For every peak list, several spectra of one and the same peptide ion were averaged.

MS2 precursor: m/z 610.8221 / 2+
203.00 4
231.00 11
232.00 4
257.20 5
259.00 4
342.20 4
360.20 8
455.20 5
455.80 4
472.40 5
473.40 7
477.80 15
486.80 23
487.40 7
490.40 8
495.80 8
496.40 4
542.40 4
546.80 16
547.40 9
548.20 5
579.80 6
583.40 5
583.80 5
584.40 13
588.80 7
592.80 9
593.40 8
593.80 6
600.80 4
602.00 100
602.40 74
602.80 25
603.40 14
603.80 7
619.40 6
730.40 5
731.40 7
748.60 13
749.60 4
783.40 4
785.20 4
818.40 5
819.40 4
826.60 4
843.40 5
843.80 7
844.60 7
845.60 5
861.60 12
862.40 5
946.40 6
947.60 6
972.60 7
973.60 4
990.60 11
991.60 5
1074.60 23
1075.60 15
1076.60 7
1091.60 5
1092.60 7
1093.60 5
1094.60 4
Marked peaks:
y4	490.40
y5 +E	619.40
y6 +E	748.60
y7 +L	861.60
y8 +E	990.60
y8²⁺	495.80
b2 +TE	231.00
b3 +E	360.20
b6 +LEE	731.40
b7 +S	818.40
b8 +K	946.40
b9 +K	1074.60
y2-H2O	257.20
y4-H2O	472.40
y6-H2O	730.40
y7-NH3	844.60
y8-H2O	972.60
y8-H2O²⁺	486.80
b3-H2O	342.20
b4-H2O	455.20
b5-H2O	584.40
p-H2O²⁺	602.00
y6 M+1	749.60
y7-NH3 M+1	845.60
y7 M+1	862.40
y8 M+1	991.60
b9 M+1	1075.60
Peptide candidates:
  TEELEESKKK | 99%
PTMs: none; Chemical formula: C51H89N13O21; Intensity explained: 51%; Bonds covered: 8 of 9

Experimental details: Organism(s): Danio rerio. These are CID spectra. Fragment masses are of low resolution, good to about 0.5 m/z.